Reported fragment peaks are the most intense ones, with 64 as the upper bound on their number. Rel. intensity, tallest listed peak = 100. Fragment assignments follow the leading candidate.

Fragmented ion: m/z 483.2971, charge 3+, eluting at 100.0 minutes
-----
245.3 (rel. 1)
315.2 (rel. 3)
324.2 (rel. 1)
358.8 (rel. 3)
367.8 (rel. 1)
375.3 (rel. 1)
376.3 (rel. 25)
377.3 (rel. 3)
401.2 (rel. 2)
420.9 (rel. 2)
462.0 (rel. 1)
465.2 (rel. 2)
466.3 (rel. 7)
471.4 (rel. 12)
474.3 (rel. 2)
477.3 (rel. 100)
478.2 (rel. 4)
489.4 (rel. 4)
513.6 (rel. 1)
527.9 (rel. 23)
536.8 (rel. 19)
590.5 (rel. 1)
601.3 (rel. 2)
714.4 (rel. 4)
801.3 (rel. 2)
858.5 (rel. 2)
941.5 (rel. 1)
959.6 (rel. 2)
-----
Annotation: {"376.3": "y1+ +K[TMT6plex]", "489.4": "y2+ +I", "601.3": "b3+ +[TMT6plex]-IEE", "714.4": "b4+ +L", "801.3": "b5+ +S", "858.5": "b6+ +G", "959.6": "b7+ +T", "536.8": "b8++ +I", "358.8": "y5-H2O++", "420.9": "b6-H2O++", "527.9": "b8-H2O++", "471.4": "y2-H2O+ or b7-H2O++", "477.3": "p-H2O+++", "377.3": "y1+ iso1"}
Suggested sequence: [TMT6plex]-IEELSGTIK[TMT6plex]
Certainty: firm
PTMs: a TMT 6/10/11-plex tag on the N-terminus and a TMT 6/10/11-plex tag on K9
Formula: C59[13C]8H116N12[15N]2O20
Monoisotopic mass: 1446.8699 Da
Precursor error: -0.3 ppm
Matched intensity: 87%
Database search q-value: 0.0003
Source protein: Syntaxin 5 (PAPYR_2339, A0ABQ8USI1)
Observed mass: 1446.869 Da
Residues the ladder does not order: I1-E3

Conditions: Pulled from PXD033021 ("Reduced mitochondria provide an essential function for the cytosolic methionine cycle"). This sample is of Paratrimastix pyriformis origin. Sample details: material: cells; tmt channels: differential centrifugation subcellular fractions (LOPIT). Protein digestion was performed with trypsin. Fragmentation by CID; spectra measured on Orbitrap Fusion. Low-resolution MS/MS; allow 0.5 m/z on fragment masses.